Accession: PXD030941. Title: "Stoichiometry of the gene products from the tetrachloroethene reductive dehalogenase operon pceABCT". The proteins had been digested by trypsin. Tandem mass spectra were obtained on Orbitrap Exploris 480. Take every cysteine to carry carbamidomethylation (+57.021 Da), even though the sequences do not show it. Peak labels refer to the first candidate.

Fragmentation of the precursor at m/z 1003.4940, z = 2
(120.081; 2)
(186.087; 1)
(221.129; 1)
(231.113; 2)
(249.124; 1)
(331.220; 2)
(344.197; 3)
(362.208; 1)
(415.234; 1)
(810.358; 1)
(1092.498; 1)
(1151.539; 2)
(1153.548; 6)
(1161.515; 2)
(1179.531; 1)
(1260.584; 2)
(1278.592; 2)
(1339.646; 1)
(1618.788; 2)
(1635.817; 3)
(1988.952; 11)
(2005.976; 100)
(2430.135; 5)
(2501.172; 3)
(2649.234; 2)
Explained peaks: imm(F) (120.081), b2 (186.087), y2 (331.220), y13-NH3 (1618.788), y13 (1635.817), p (2005.976)
Match: NAANPAFNLFWAGWDRR
Chance of being right: 0.60
Close rivals: something unlisted (confidence 0.40)